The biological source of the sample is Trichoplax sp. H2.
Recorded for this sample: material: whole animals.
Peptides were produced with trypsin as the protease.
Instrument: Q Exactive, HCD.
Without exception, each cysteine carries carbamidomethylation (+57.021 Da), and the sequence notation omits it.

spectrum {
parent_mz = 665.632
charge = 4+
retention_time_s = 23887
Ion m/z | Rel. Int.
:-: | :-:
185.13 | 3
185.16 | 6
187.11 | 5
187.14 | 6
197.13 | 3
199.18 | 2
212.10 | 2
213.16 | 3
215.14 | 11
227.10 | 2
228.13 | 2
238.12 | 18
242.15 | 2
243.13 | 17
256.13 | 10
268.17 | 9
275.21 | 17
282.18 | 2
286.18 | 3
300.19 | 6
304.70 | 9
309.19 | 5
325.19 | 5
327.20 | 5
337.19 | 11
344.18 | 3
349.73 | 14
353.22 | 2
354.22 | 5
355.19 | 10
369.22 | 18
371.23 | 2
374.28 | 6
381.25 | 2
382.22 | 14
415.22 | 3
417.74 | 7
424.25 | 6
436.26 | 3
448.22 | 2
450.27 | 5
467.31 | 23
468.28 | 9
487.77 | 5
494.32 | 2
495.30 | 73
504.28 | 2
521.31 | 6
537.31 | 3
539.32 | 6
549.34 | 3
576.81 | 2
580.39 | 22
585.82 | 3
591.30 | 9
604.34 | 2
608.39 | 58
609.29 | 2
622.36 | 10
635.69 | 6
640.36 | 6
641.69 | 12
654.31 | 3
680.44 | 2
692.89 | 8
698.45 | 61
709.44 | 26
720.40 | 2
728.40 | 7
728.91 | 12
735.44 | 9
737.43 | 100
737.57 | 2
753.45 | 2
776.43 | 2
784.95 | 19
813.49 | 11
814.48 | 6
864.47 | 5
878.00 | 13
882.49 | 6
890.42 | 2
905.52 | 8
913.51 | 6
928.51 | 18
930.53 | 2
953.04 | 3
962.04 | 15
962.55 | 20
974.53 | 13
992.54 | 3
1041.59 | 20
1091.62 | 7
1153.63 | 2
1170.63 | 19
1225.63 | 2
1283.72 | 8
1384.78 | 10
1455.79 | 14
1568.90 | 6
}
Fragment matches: [(275.21, "y2 +KK"), (374.28, "y3 +V"), (698.45, "y6 +PNL"), (349.73, "y6 2+"), (813.49, "y7 +D"), (928.51, "y8 +D"), (1041.59, "y9 +L"), (1170.63, "y10 +E"), (585.82, "y10 2+"), (1283.72, "y11 +L"), (1384.78, "y12 +T"), (692.89, "y12 2+"), (1455.79, "y13 +A"), (728.40, "y13 2+"), (1568.90, "y14 +L"), (784.95, "y14 2+"), (878.00, "y16 2+ +SV"), (913.51, "y17 2+ +A"), (962.04, "y18 2+ +P"), (641.69, "y18 3+"), (382.22, "b4"), (495.30, "b5 +I"), (608.39, "b6 +L"), (304.70, "b6 2+"), (737.43, "b7 +E"), (369.22, "b7 2+"), (417.74, "b8 2+ +P"), (905.52, "b9 +A"), (992.54, "b10 +S"), (1091.62, "b11 +V"), (576.81, "y10-H2O 2+"), (776.43, "y14-NH3 2+"), (953.04, "y18-H2O 2+"), (720.40, "b7-NH3"), (974.53, "b10-H2O"), (487.77, "b10-H2O 2+"), (537.31, "b11-H2O 2+"), (354.22, "a4"), (467.31, "a5"), (580.39, "a6"), (709.44, "a7"), (185.13, "internal AI"), (185.16, "internal VL-CO"), (187.11, "internal SV"), (187.14, "internal TL-CO"), (197.13, "internal TL-H2O"), (212.10, "internal PN"), (213.16, "internal VL"), (215.14, "internal TL"), (227.10, "internal EP"), (228.13, "internal NL"), (238.12, "internal PAS-H2O"), (242.15, "internal GAI"), (243.13, "internal LE"), (256.13, "internal PAS"), (268.17, "internal LAT-H2O"), (282.18, "internal SVL-H2O"), (286.18, "internal LAT"), (300.19, "internal SVL"), (325.19, "internal PNL"), (327.20, "internal NLV"), (344.18, "internal TLE"), (371.23, "internal ASVL"), (415.22, "internal ATLE"), (424.25, "internal PNLV"), (468.28, "internal PASVL"), (539.32, "internal PASVLA"), (728.91, "y13 2+ iso1"), (962.55, "y18 2+ iso1")]
Peptide: RPGAILEPASVLATLELDDPNLVKK
Confidence: 99%
Modifications: none | Elemental formula: C119H203N31O37 | Intensity explained: 86% | Neutral mass: 2658.499 Da | Order not fixed by the main ion series: R1-A4, P20-L22